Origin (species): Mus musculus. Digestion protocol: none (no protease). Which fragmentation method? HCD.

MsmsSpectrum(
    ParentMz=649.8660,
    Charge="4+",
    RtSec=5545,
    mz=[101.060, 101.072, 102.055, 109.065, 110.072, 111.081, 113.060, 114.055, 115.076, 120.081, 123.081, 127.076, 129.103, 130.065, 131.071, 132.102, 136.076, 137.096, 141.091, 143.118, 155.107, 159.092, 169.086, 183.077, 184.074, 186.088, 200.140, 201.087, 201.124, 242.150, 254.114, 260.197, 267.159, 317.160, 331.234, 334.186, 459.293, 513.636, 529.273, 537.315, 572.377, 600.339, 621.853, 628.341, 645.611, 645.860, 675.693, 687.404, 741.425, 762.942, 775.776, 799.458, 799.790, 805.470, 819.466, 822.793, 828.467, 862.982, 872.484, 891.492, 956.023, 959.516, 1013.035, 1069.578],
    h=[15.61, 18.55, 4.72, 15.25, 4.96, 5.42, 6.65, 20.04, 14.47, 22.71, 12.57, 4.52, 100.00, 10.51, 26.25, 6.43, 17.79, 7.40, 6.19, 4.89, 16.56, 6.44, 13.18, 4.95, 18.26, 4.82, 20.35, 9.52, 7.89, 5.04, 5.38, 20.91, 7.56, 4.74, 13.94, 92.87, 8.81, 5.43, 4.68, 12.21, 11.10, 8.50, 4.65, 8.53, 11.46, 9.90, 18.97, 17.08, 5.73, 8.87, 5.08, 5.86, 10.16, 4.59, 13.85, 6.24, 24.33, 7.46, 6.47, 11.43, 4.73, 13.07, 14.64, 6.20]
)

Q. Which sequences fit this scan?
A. (+42.01)-ASATRVIQKLRNWASGQDLQAKL
Confidence: very strong, 99%
Could also be: none

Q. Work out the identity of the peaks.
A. y1 +L (132.102); y2 +K (260.197); y3 +A (331.234); y4 +Q (459.293); y5 +L (572.377); y6 +D (687.404); y8 +GQ (872.484); y9 +S (959.516); y20^3 (775.776); y21^3 +A (799.458); y22^3 +S (828.467); b1 +(+42.01)-A (114.055); b2 +S (201.087); b5 +ATR (529.273); b6 +V (628.341); b7 +I (741.425); b14^2 (819.466); b15^2 +S (862.982); b16^2 +G (891.492); b18^2 +QD (1013.035); b18^3 (675.693); b19^2 +L (1069.578); b2-H2O (183.077); b3-H2O (254.114); parent-NH3^4 (645.611); imm Q (101.072); imm W (159.092); parent-NH3^4+i (645.860); y21^3+i (799.790)

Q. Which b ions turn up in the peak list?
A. b1, b2, b5, b6, b7, b14, b15, b16, b18 and b19.

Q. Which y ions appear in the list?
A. y1, y2, y3, y4, y5, y6, y8, y9, y20, y21 and y22.

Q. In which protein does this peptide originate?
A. NADH dehydrogenase [ubiquinone] 1 alpha subcomplex subunit 7 (Ndufa7, Q9Z1P6), residues 2 to 24.